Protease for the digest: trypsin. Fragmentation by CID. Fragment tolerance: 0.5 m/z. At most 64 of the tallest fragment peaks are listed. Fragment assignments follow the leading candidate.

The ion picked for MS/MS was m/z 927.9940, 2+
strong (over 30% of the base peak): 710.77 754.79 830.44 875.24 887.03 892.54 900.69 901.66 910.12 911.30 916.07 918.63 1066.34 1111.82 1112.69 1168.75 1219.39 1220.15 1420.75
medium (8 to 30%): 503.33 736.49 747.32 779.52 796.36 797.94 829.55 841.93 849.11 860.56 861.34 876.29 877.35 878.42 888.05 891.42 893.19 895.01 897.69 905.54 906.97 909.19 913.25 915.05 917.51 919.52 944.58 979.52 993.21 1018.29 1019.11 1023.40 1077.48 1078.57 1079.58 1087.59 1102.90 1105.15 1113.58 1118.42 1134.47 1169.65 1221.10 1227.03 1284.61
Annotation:
y(5)	503.33
y(7)	779.52
y(8)	892.54
y(9)	979.52
y(10)	1066.34
y(13)	1420.75
y(13)^2+	710.77
y(14)^2+	754.79
y(15)^2+	797.94
p-18^2+	918.63
Top hit: IFSSPQESSLLYVISGK (prob. 0.99)
Mods: none; Chemical formula: C85H135N19O27; Mass error: -2.2 ppm; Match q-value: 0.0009; Observed mass: 1853.973 Da; Order not shown by the fragments: I1-F2, P5-E7, L11-Y12, V13-K17